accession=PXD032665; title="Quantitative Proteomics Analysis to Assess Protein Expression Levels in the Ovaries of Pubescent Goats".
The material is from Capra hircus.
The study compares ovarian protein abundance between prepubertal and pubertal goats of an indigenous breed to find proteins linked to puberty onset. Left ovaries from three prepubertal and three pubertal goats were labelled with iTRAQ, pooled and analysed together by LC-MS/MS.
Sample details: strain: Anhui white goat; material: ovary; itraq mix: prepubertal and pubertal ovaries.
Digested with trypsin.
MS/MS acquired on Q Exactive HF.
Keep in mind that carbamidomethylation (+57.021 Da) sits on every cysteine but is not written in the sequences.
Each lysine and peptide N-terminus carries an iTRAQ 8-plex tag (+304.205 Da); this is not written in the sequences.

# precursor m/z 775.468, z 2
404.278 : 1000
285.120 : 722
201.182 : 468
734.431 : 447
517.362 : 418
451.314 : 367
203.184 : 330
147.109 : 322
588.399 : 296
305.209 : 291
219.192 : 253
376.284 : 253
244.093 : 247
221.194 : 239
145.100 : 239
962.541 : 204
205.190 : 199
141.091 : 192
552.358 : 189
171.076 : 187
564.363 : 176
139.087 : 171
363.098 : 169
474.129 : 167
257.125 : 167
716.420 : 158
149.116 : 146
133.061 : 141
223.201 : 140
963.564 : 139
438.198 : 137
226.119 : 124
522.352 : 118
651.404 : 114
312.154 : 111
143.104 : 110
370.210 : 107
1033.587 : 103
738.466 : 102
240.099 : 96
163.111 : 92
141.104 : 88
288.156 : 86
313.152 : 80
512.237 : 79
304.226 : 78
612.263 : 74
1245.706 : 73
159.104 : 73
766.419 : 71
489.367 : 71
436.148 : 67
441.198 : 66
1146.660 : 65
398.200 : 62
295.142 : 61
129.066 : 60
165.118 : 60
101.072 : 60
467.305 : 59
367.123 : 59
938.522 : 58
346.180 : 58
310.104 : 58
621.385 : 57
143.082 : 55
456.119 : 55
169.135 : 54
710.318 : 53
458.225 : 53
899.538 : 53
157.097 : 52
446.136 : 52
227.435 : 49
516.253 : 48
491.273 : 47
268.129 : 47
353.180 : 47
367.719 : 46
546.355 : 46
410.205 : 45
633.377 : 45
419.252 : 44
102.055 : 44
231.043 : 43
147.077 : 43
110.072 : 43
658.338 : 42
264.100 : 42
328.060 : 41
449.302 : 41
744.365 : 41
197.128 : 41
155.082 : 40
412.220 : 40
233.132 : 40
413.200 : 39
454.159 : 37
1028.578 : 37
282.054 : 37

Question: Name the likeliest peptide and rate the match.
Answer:
#1 VIAPVDEAK - secure, 99%

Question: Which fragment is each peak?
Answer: 102.055 = imm E | 305.209 = cleaved tag | 312.154 = PVD internal | 376.284 = a1 | 404.278 = b1 | 441.198 = PVDE internal | 451.314 = y1 | 489.367 = a2 | 517.362 = b2 | 522.352 = y2 | 588.399 = b3 | 633.377 = y3-H2O | 766.419 = y4 | 899.538 = b6 | 962.541 = y6 | 1028.578 = b7 | 1146.660 = y8

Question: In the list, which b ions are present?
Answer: b1, b2, b3, b6 and b7.

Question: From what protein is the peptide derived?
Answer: Platelet endothelial cell adhesion molecule (PECAM1, A0A452F7J9), residues 496 to 504 (other genes whose proteins hold it: 4).

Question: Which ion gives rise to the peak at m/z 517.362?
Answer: That's b2 at m/z 517.362, in other words the first 2 residues (VI), charge 1+.

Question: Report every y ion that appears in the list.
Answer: y1, y2, y4, y6 and y8.